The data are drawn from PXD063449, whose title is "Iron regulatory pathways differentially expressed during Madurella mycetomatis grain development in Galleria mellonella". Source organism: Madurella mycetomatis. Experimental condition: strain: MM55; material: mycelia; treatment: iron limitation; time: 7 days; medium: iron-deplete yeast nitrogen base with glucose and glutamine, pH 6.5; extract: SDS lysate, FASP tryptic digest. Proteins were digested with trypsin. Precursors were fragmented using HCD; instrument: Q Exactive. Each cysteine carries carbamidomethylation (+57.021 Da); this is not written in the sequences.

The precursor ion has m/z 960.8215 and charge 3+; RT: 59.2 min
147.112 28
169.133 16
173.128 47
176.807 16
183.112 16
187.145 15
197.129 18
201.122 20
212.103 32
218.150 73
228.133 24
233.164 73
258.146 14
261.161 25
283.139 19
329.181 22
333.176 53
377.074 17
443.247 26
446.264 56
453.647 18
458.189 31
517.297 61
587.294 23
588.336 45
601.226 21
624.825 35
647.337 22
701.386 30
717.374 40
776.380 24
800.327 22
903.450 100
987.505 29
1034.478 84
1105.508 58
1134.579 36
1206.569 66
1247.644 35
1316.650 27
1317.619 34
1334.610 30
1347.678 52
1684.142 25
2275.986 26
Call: LFKEEEKETLVTVQTAMGEEAAIDAK (prob. 99%)
Modified residues: none
Precursor mass error: -1.6 ppm
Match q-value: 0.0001
Protein: Eukaryotic translation initiation factor 5A (MMYC01_200970, A0A175WEQ5)
Location: 131-156
Species: Madurella mycetomatis
Observed mass: 2879.443 Da
Ion assignments: 147.112 is y1; 201.122 is y2-NH3; 218.150 is y2; 228.133 is internal-VQ; 233.164 is a2; 258.146 is internal-KE; 261.161 is b2; 329.181 is internal-TVQ; 333.176 is y3; 443.247 is internal-ETLV; 446.264 is y4; 517.297 is y5; 588.336 is y6; 647.337 is b5; 717.374 is y7; 776.380 is b6; 903.450 is y9; 1034.478 is y10; 1105.508 is y11; 1134.579 is b9; 1206.569 is y12; 1247.644 is b10; 1317.619 is y13-NH3; 1334.610 is y13